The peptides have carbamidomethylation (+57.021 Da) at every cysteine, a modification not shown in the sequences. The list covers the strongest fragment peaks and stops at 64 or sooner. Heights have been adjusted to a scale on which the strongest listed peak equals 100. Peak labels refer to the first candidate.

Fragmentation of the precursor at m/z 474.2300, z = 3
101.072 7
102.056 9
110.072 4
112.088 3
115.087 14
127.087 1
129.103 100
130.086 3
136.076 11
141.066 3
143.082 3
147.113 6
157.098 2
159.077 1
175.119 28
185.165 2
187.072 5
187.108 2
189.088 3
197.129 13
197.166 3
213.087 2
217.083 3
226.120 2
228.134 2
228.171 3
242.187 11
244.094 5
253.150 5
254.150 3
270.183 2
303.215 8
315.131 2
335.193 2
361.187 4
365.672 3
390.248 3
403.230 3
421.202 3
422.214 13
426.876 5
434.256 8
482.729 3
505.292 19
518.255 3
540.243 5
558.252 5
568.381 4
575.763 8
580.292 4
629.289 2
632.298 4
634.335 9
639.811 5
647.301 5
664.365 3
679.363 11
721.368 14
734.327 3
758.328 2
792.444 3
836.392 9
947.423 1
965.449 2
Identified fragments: {"y1": 175.119, "y2": 303.215, "y3": 434.256, "y4": 505.292, "y4 2+": 253.150, "y5": 634.335, "y6": 721.368, "y6 2+": 361.187, "y7": 836.392, "y8 2+": 482.729, "y9 2+": 540.243, "y10 2+": 575.763, "y11 2+": 639.811, "y11 3+": 426.876, "b1": 143.082, "y8-NH3": 947.423, "b2-NH3": 254.150, "b2-H2O 2+": 127.087, "a1": 115.087, "int(ADQ)": 315.131, "Q immonium": 101.072, "E immonium": 102.056, "R-NH3 immonium": 112.088}
Shortlist:
  [+43.0058]-VKADQDSEAMKR 90%
Mods: carbamylation on the N-terminus
Mass error: -6.6 ppm
Intensity explained: 39%
Bond coverage: 11 of 11
Observed mass: 1419.668 Da
Residues the ladder does not order: none

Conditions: Sample from Homo sapiens. Sample conditions: material: lung tissue; clinical group: lung squamous cell carcinoma tumor; method: label-free LC-MS/MS, Q Exactive, basic reversed-phase fractionation; fraction: bRPLC fraction 07. The protein sample was treated with trypsin for digestion. Fragmentation method: HCD.